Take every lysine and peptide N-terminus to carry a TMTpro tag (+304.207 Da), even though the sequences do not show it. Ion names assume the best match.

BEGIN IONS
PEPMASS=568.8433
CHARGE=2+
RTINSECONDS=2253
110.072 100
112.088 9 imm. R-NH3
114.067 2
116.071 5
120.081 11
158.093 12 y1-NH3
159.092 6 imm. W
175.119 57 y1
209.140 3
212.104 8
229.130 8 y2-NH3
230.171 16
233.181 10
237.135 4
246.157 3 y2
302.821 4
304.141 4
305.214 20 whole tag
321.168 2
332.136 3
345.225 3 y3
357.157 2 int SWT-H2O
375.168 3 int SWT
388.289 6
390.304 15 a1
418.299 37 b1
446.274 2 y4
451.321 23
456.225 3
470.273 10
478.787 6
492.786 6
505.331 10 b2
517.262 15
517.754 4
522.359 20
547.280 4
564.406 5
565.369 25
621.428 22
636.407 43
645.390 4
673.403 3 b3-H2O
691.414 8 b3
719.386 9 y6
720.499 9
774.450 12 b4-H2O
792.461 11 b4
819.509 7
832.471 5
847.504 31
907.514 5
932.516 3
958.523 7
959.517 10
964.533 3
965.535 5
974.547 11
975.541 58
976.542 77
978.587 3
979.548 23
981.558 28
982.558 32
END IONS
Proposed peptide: LSWTVAR
Estimated probability: 0.99
Molecular formula: C46[13C]7H86N12[15N]2O13
Matched intensity: 25%
Order taken from the database: none

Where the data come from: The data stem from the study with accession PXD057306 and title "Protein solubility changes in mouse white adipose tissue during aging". The sample was taken from Mus musculus. Conditions of this sample: run type: fraction series; material: white adipose tissue; fraction: basic pH reverse phase fraction 40. Digestion: trypsin. These are HCD spectra acquired on Q Exactive HF.